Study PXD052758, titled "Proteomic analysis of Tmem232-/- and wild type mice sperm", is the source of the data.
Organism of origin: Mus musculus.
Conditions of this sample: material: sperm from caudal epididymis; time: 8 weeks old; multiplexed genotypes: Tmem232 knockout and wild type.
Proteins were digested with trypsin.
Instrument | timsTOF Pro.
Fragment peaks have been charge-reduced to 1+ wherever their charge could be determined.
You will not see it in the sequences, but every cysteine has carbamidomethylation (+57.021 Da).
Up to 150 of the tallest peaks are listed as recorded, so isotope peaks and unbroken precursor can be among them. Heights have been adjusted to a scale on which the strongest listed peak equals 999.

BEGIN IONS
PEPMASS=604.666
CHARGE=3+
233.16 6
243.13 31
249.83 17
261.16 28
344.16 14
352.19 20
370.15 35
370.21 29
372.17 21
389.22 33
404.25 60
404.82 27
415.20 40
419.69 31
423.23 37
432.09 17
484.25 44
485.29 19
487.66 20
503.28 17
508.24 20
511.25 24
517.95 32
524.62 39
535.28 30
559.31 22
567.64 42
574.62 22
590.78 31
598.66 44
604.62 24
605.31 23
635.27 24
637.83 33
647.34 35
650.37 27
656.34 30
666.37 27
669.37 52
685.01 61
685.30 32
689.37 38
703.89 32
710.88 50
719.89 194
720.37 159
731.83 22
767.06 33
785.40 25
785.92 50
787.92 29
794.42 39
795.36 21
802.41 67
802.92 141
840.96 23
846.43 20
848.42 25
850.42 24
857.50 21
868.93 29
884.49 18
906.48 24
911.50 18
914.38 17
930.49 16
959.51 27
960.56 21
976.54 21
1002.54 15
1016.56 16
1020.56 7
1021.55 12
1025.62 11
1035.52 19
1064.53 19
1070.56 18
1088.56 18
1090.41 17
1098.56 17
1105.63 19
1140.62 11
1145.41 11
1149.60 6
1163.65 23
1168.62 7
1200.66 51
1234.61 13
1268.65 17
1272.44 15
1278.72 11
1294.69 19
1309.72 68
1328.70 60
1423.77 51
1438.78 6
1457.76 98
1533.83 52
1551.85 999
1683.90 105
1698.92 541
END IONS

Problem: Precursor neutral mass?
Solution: Multiplying (m/z − 1.00728) by 3 gives a neutral mass of 1810.976 Da.

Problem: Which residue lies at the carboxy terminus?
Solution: Lysine, i.e. K.

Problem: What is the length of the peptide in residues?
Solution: Its length is 14 residues.

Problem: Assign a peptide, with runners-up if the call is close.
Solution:
- LFLEIERLEHQKEK: fairly confident

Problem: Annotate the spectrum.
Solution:
- 404.25: y3
- 669.37: y5
- 911.50: y7
- 1309.72: y10
- 1438.78: y11
- 719.89: y11++
- 1551.85: y12
- 517.95: y12+++
- 1698.92: y13
- 261.16: b2
- 503.28: b4
- 710.88: y11-H2O++
- 1533.83: y12-H2O
- 840.96: y13-H2O++
- 884.49: b7-NH3
- 598.66: prec-H2O+++